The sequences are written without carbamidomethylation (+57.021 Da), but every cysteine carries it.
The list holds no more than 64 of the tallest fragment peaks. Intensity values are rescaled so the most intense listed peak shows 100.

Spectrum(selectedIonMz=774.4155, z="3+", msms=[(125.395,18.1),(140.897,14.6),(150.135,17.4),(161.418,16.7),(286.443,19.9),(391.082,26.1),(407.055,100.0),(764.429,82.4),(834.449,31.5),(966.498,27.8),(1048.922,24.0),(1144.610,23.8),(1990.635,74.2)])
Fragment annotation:
| m/z | ion |
|---|---|
| 834.449 | y7 |
| 764.429 | b7 |
| 1144.610 | b11 |
Peptide candidates:
- AEVTHLLPPGEVIMSITNFPR, 0.60

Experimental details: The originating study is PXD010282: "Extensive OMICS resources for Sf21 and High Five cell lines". Organisms in this study: Spodoptera frugiperda and Trichoplusia ni. Recorded for this sample: strain: High Five; material: cells; extract: tryptic peptides, high pH reversed-phase prefractionated; method: MaxQuant Andromeda peak list, HCD FTMS. Protein cleavage by trypsin. Fragments with a clear isotope pattern were recalculated as singly charged ions.